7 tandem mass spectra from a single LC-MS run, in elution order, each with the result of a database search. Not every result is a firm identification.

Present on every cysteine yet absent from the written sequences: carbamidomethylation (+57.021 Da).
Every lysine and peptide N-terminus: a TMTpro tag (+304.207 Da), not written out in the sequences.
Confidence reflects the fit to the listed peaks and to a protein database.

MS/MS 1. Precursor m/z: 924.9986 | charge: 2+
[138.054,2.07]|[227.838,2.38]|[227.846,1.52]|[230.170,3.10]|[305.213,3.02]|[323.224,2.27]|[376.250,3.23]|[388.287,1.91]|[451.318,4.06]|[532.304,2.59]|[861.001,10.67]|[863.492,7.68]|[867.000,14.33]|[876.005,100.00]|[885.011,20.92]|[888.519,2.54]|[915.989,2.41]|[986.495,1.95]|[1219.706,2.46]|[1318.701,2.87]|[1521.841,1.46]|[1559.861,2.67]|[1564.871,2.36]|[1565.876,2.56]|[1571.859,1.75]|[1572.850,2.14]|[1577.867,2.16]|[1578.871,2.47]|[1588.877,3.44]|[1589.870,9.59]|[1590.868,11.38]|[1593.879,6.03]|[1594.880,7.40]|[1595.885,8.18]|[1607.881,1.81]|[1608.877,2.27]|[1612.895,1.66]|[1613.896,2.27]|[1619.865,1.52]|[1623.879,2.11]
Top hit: ASS(ph)LSRPWEK
Confidence in the match: low
Other contenders: AS(ph)SLSRPWEK (low)
Too few site-determining ions to place the modification firmly.
Organism: Homo sapiens
Fragment annotation for the leading candidate: {"305.213": "intact tag", "376.250": "b1", "451.318": "y1", "532.304": "b3-H3PO4", "863.492": "y4", "876.005": "p-H3PO4++", "888.519": "b6-H3PO4", "915.989": "p-H2O++", "986.495": "b6", "1219.706": "y7"}

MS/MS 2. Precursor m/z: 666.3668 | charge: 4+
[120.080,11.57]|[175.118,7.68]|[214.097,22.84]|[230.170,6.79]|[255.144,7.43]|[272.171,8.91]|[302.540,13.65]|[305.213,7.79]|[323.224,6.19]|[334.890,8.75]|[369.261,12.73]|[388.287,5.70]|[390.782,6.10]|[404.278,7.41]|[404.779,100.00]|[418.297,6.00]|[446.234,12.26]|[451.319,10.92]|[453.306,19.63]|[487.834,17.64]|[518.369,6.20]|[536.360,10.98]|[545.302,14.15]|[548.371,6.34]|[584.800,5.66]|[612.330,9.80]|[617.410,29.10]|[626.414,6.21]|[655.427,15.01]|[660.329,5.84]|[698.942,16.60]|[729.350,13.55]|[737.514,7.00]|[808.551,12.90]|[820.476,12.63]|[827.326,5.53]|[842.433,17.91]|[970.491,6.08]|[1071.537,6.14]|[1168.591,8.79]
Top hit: KAPPPPISPTQLS(ph)DVSSPR
Confidence in the match: very high
Calculated monoisotopic mass: 2661.4388 Da
Organism: Homo sapiens
Fragment annotation: {"175.118": "y1", "255.144": "y2-NH3", "272.171": "y2", "305.213": "intact tag", "369.261": "b1++", "404.779": "b2++", "446.234": "y4", "453.306": "b3++", "545.302": "y5", "584.800": "y11-H3PO4++", "655.427": "b7++", "660.329": "y6", "698.942": "b8++", "729.350": "y7-H3PO4", "737.514": "b1", "808.551": "b2", "827.326": "y7", "842.433": "y8-H3PO4", "970.491": "y9-H3PO4", "1071.537": "y10-H3PO4", "1168.591": "y11-H3PO4"}

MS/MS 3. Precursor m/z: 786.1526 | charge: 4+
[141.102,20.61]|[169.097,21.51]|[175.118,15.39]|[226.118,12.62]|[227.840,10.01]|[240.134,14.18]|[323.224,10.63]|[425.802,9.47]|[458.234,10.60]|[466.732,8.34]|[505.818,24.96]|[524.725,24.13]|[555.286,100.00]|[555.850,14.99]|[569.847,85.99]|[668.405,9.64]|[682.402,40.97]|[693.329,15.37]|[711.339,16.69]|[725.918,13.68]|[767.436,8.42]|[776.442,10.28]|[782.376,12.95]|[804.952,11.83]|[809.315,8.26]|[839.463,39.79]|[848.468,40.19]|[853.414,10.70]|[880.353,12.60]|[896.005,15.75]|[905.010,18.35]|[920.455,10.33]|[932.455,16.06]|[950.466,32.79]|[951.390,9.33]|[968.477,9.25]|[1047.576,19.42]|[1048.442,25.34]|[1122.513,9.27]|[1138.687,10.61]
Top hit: KLCQPQSTGSLLGDPAASS(ph)PPGER
Confidence in the match: high
Other contenders: KLCQPQSTGSLLGDPAAS(ph)SPPGER (very low)
Too few site-determining ions to place the modification firmly.
Calculated monoisotopic mass: 3140.5823 Da
Organism: Homo sapiens
Fragment annotation for the leading candidate: {"141.102": "int. PA-CO", "169.097": "int. PA", "175.118": "y1", "226.118": "int. QP", "240.134": "int. PAA", "425.802": "b2++", "458.234": "y4", "505.818": "b3++", "524.725": "y10++", "555.286": "y5", "569.847": "b4++", "682.402": "b6++", "711.339": "y7-H3PO4", "725.918": "b7++", "767.436": "b8-H2O++", "776.442": "b8++", "782.376": "y8-H3PO4", "804.952": "b9++", "809.315": "y7", "839.463": "b10-H2O++", "848.468": "b10++", "853.414": "y9-H3PO4", "880.353": "y8", "896.005": "b11-H2O++", "905.010": "b11++", "950.466": "y10-H3PO4", "951.390": "y9", "1047.576": "b14++", "1048.442": "y10", "1122.513": "y12-H3PO4", "1138.687": "b4"}

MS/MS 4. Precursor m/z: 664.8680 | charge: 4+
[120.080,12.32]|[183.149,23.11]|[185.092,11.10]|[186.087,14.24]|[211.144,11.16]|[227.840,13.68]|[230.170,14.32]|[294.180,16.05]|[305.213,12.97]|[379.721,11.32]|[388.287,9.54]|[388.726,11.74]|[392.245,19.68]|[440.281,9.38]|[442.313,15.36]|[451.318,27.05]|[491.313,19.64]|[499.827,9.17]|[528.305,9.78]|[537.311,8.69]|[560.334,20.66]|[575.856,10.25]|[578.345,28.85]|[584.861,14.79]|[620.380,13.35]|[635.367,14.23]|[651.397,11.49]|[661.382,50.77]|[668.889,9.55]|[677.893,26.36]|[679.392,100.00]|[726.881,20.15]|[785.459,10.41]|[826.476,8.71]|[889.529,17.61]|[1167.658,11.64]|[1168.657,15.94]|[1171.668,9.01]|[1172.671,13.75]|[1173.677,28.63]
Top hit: SVSTPLTTLDATS(ph)DKK
Confidence in the match: moderate
Other contenders: SVSTPLTTLDAT(ph)SDKK (very low)
Too few site-determining ions to place the modification firmly.
Organism: Homo sapiens
Fragment annotation for the leading candidate: {"183.149": "int. PL-CO", "211.144": "int. PL", "305.213": "intact tag", "392.245": "b1", "442.313": "y2++", "451.318": "y1", "491.313": "b2", "499.827": "y3++", "560.334": "b3-H2O", "578.345": "b3", "584.861": "y5-H3PO4++", "620.380": "y6-H3PO4++", "651.397": "a4", "661.382": "b4-H2O", "677.893": "y7-H3PO4++", "679.392": "b4", "726.881": "y7++", "889.529": "b6"}

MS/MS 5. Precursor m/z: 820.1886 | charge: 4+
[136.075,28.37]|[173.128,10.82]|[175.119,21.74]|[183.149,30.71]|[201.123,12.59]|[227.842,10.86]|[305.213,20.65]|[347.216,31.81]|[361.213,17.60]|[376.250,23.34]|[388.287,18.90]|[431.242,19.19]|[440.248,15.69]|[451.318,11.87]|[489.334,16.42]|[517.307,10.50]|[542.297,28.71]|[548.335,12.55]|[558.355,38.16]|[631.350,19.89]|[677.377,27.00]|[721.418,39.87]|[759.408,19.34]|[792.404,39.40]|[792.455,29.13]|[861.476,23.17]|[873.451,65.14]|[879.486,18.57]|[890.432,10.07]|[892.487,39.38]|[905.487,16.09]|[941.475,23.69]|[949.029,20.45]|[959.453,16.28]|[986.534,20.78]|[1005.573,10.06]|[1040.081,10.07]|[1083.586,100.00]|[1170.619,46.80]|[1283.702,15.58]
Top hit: ALS(ph)YASLDKEDLLSPINQNTLQR
Confidence in the match: very high
Calculated monoisotopic mass: 3276.7252 Da
Organism: Homo sapiens
Fragment annotation: {"136.075": "immonium Y", "173.128": "int. SL-CO", "175.119": "y1", "201.123": "int. SL", "305.213": "intact tag", "376.250": "b1", "489.334": "b2", "517.307": "y4", "542.297": "y9++", "548.335": "int. DK", "558.355": "b3-H3PO4", "631.350": "y5", "677.377": "int. DKE", "721.418": "b4-H3PO4", "759.408": "y6", "792.404": "int. DKED", "792.455": "b5-H3PO4", "873.451": "y7", "879.486": "b6-H3PO4", "890.432": "b5", "892.487": "b11-H3PO4++", "941.475": "b11++", "949.029": "b12-H3PO4++", "959.453": "b6-H2O", "986.534": "y8", "1005.573": "b13-H3PO4++", "1083.586": "y9", "1170.619": "y10", "1283.702": "y11"}

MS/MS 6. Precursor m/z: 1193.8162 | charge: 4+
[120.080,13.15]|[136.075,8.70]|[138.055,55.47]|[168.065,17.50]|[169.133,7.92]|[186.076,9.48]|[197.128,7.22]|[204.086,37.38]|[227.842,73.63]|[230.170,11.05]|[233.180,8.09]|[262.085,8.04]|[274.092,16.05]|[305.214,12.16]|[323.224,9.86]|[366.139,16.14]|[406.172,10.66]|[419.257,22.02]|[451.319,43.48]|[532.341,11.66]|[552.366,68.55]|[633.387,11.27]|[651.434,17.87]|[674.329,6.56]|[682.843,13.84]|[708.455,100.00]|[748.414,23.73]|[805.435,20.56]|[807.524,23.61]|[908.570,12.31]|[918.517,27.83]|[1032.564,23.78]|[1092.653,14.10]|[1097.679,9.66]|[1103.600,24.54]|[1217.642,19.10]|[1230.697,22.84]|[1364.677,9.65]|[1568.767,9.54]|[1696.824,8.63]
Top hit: NLTNGLNANM(ox)GFQTSGFNM(ox)PVNTNQNFYSS(ph)PSTVGVTK
Confidence in the match: low
Other contenders: NLTNGLNANM(ox)GFQTSGFNM(ox)PVNTNQNFYS(ph)SPSTVGVTK (very low); NLTNGLNANM(ox)GFQTS(ph)GFNM(ox)PVNTNQNFYSSPSTVGVTK (very low)
Too few site-determining ions to place the modification firmly.
Fragment annotation for the leading candidate: {"120.080": "immonium F", "136.075": "immonium Y", "305.214": "intact tag", "406.172": "int. SGFN", "419.257": "b1", "451.319": "y1", "532.341": "b2", "552.366": "y2", "633.387": "b3", "651.434": "y3", "708.455": "y4", "807.524": "y5", "908.570": "y6", "1092.653": "y8"}

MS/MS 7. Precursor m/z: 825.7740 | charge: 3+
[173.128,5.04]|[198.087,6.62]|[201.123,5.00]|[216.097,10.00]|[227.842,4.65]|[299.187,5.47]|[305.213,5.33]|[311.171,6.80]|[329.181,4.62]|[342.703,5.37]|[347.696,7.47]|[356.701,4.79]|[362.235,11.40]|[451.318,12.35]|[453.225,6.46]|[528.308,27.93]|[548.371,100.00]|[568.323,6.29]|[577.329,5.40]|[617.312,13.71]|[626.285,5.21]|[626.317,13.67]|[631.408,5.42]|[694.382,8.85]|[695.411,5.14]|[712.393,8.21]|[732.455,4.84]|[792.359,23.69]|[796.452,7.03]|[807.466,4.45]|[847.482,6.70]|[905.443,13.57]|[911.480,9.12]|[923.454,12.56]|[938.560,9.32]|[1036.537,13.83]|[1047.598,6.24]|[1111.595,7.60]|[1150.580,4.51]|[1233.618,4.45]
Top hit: GPS(ph)PSLLNTISLDTM(ox)PK
Confidence in the match: very high
Calculated monoisotopic mass: 2474.2989 Da
Organism: Homo sapiens
Fragment annotation: {"173.128": "int. SL-CO", "198.087": "int. NT-H2O", "201.123": "int. SL", "216.097": "int. NT", "305.213": "intact tag", "311.171": "int. LNT-H2O", "329.181": "int. LNT", "362.235": "b1", "451.318": "y1", "528.308": "b3-H3PO4", "548.371": "y2", "626.285": "b3", "631.408": "y3-CH4SO", "695.411": "y3", "712.393": "b5-H3PO4", "732.455": "y4-CH4SO", "792.359": "b5-H2O", "796.452": "y4", "847.482": "y5-CH4SO", "905.443": "b6-H2O", "911.480": "y5", "923.454": "b6", "938.560": "b7-H3PO4", "1036.537": "b7", "1047.598": "y7-CH4SO", "1111.595": "y7", "1150.580": "b8", "1233.618": "b9-H2O"}

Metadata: Material from Homo sapiens was analysed. The study identifies TBK1 phosphorylation targets linked to ALS/FTD by comparing isogenic induced pluripotent stem cell lines with different TBK1 genotypes, both as proliferating stem cells and as induced excitatory neurons. Samples were multiplexed with TMTpro 18-plex labels and analysed by phosphoproteomics normalised to protein abundance. Recorded for this sample: method: TMTpro 18-plex, Orbitrap HCD MS2. The peptides come from proteins digested with trypsin. The method of fragmentation was HCD.